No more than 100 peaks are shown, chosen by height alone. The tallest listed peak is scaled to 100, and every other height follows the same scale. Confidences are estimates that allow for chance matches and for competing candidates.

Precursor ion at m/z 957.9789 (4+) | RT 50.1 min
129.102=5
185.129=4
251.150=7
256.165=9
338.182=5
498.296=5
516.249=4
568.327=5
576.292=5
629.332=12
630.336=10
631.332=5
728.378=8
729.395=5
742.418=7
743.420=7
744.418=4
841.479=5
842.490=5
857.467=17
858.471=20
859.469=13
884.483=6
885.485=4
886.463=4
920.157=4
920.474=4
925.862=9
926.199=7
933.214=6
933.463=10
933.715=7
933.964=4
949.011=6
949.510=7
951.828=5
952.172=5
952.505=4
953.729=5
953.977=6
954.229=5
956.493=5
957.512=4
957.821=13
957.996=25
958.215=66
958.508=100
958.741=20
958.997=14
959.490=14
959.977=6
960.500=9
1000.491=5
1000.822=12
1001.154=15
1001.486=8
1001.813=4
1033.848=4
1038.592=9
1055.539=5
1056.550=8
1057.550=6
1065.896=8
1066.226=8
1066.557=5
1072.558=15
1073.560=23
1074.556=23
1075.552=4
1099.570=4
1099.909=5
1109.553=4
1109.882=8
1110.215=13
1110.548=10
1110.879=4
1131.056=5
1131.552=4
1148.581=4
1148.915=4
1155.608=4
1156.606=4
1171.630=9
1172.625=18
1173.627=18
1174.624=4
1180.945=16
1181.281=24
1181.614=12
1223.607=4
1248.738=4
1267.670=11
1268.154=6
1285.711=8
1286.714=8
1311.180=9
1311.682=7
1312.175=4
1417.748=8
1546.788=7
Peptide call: VPSGMHARPSVHQALLDDPELDEEISRICMDVLR (good)
Mods: none
Monoisotopic mass: 3827.8757 Da
Explained intensity: 9%
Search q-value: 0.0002
Protein: 3'-phosphate/5'-hydroxy nucleic acid ligase (Amuc_0909, B2UQK6)
Matched peaks: y9-H2O (1074.556), b9 (933.463), a3 (256.165), b14++ (728.378), y33++++ (933.214), precursor-NH3++++ 13C (953.977), y19++ (1131.056), precursor-NH3++++ 13C2 (954.229), precursor-NH3++++ (953.729), y19++ 13C (1131.552), y9-H2O 13C (1075.552)
Likely interfering peptide: ALAIEMLVNTPAIANCIR [z=2] - b2 (185.129), b5 (498.296), y5 (576.292), b6 (629.332), b7 (742.418), y8 (857.467), y10 (1072.558), y11 (1171.630)

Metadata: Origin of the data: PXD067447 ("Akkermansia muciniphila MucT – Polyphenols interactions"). Material from Akkermansia muciniphila ATCC BAA-835 was analysed. Recorded for this sample: strain: MucT (ATCC BAA-835); material: cells; medium: basal medium; treatment: vehicle control; time: 12 h. The enzyme used for digestion was trypsin. Instrument: Orbitrap Exploris 480, HCD.